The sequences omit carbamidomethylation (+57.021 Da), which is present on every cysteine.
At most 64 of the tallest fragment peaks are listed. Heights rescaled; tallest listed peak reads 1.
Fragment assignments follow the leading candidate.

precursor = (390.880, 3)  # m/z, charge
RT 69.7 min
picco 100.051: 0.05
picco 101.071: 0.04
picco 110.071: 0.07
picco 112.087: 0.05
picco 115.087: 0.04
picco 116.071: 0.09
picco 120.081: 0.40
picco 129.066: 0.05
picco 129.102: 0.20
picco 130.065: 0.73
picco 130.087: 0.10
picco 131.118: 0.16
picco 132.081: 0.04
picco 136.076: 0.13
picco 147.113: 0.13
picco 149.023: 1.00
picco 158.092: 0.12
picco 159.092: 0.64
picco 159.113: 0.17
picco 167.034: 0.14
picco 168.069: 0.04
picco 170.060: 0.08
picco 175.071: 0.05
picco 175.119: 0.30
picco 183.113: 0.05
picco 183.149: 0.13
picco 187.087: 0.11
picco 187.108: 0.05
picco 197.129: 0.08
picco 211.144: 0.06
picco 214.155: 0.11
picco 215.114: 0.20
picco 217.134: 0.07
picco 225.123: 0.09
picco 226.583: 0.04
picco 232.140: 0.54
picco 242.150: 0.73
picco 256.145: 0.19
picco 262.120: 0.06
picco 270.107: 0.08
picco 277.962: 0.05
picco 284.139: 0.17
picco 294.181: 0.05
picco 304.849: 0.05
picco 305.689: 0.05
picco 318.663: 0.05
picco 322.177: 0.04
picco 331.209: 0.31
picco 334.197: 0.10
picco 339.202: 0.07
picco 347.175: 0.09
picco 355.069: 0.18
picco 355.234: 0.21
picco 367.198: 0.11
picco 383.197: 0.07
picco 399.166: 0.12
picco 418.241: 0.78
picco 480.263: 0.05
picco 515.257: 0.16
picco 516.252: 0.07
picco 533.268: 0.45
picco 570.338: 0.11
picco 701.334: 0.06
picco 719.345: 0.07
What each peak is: 175.119 (y(1)) | 232.140 (y(2)) | 331.209 (y(3)) | 418.241 (y(4)) | 533.268 (y(5)) | 719.345 (y(6)) | 242.150 (b(2)) | 355.234 (b(3)) | 158.092 (y(1)-17) | 215.114 (y(2)-17) | 515.257 (y(5)-18) | 701.334 (y(6)-18) | 225.123 (b(2)-17) | 214.155 (a(2)) | 159.113 (int SV-28) | 183.149 (int LP-28) | 187.108 (int SV) | 211.144 (int LP) | 256.145 (int PW-28) | 284.139 (int PW) | 339.202 (int QLP) | 399.166 (int PWD) | 101.071 (immonium Q) | 112.087 (immonium R-17) | 159.092 (immonium W)
What it could be: {"IQLPWDSVGR": 0.99}
PTMs: none; Calculated mass: 1169.6193 Da; Intensity explained: 53%; Bond coverage: 8 of 9; Species: Homo sapiens; Precursor neutral mass: 1169.618 Da; Residues whose order the peaks leave open: I1-Q2

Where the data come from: The sample was obtained from Homo sapiens. The sample: material: liver tissue; method: LC-MS/MS, Q Exactive HF. The protein sample was treated with trypsin for digestion. For these spectra the fragmentation method was HCD.